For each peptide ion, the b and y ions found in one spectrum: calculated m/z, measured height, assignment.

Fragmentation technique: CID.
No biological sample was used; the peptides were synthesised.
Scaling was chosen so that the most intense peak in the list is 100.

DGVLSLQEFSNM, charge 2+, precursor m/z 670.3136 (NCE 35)
264.101 16 y2
272.124 39 b3
351.133 45 y3
385.208 39 b4
472.240 18 b5
498.202 60 y4
585.324 37 b6
627.244 84 y5
713.383 70 b7
755.303 64 y6
842.425 72 b8
868.387 32 y7
955.419 100 y8
989.494 89 b9
1068.503 24 y9
1076.526 34 b10
1167.571 1 y10
1190.569 30 b11
1224.593 1 y11

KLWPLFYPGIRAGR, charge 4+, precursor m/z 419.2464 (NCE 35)
152.092 1 y3(2+)
175.119 3 y1
191.459 1 y5(3+)
210.466 1 y6(3+)
230.143 1 y4(2+)
232.140 1 y2
242.186 2 b2
242.817 14 y7(3+)
263.163 11 b4(2+)
297.172 15 y8(3+)
303.178 1 y3
315.196 5 y6(2+)
319.705 21 b5(2+)
346.194 42 y9(3+)
363.722 97 y7(2+)
393.239 12 b6(2+)
428.266 7 b3
445.254 100 y8(2+)
459.279 5 y4
474.771 26 b7(2+)
481.615 1 b12(3+)
500.622 3 b13(3+)
523.297 2 b8(2+)
525.318 63 b4
551.808 1 b9(2+)
572.363 1 y5
575.330 7 y10(2+)
608.350 1 b10(2+)
623.856 3 y11(2+)
629.384 1 y6
638.402 31 b5
686.400 1 b11(2+)
726.437 1 y7
750.430 1 b13(2+)
773.438 1 y13(2+)
785.471 19 b6
948.534 2 b7
1036.569 1 y9

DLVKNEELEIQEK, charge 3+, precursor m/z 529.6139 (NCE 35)
229.118 30 b2
259.153 1 y4(2+)
276.155 4 y2
323.674 4 y5(2+)
328.187 12 b3
350.187 1 b6(2+)
380.216 20 y6(2+)
404.214 11 y3
414.709 25 b7(2+)
444.737 2 y7(2+)
456.282 1 b4
471.251 29 b8(2+)
509.259 2 y8(2+)
517.298 51 y4
535.772 5 b9(2+)
566.280 1 y9(2+)
570.325 1 b5
592.314 9 b10(2+)
630.328 47 y10(2+)
646.341 53 y5
656.343 6 b11(2+)
679.862 100 y11(2+)
699.367 4 b6
720.864 6 b12(2+)
759.425 25 y6
828.410 38 b7
888.467 15 y7
941.494 8 b8
1070.536 4 b9
1131.553 1 y9
1183.620 1 b10

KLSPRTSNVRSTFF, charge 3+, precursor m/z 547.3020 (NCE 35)
165.113 1 b3(2+)
166.086 3 y1
242.186 1 b2
291.690 1 b5(2+)
313.155 2 y2
329.171 1 y5(2+)
329.218 1 b3
342.214 1 b6(2+)
385.730 1 b7(2+)
414.202 1 y3
426.271 1 b4
435.727 1 y7(2+)
442.751 1 b8(2+)
479.243 1 y8(2+)
501.234 1 y4
529.767 3 y9(2+)
570.336 1 b10(2+)
607.817 1 y10(2+)
613.852 1 b11(2+)
656.344 22 y11(2+)
657.336 4 y5
664.376 1 b12(2+)
683.420 1 b6
699.860 93 y12(2+)
737.910 8 b13(2+)
756.402 100 y13(2+)
756.404 100 y6
770.452 1 b7
870.447 1 y7
884.495 1 b8
957.479 1 y8
983.563 1 b9
1058.526 1 y9

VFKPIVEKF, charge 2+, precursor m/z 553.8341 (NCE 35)
166.086 8 y1
247.144 8 b2
293.192 1 b5(2+)
294.181 9 y2
318.192 1 y5(2+)
375.239 6 b3
407.247 1 b7(2+)
423.224 8 y3
430.766 33 y7(2+)
471.295 62 b8(2+)
504.300 14 y8(2+)
522.292 9 y4
585.376 5 b5
635.376 2 y5
684.444 11 b6
732.429 100 y6
813.487 27 b7
860.524 23 y7
941.582 19 b8
1007.592 2 y8

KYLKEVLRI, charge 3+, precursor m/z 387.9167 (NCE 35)
132.102 1 y1
146.586 1 b2(2+)
201.147 1 y3(2+)
203.128 1 b3(2+)
250.681 2 y4(2+)
267.176 1 b4(2+)
288.203 12 y2
292.166 1 b2
315.203 2 y5(2+)
379.250 9 y6(2+)
381.231 1 b6(2+)
401.287 20 y3
405.250 5 b3
435.792 11 y7(2+)
437.773 1 b7(2+)
500.355 19 y4
517.324 100 y8(2+)
533.345 7 b4
629.398 10 y5
662.387 1 b5
757.493 2 y6
761.456 1 b6

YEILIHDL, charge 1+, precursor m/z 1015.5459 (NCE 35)
293.113 4 b2
384.188 61 y3
406.197 14 b3
497.272 21 y4
519.281 24 b4
610.356 15 y5
632.365 15 b5
723.440 20 y6
769.424 85 b6
852.483 1 y7
884.451 100 b7

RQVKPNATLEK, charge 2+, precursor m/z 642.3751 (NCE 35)
276.155 21 y2
285.167 7 b2
362.217 1 b6(2+)
384.235 33 b3
389.239 32 y3
397.735 8 b7(2+)
490.287 31 y4
504.801 30 b9(2+)
512.330 93 b4
561.324 19 y5
569.322 100 b10(2+)
675.367 8 y6
723.426 19 b6
772.420 51 y7
794.463 16 b7
895.511 25 b8
900.515 7 y8
999.583 7 y9
1008.595 57 b9
1127.642 16 y10
1137.637 33 b10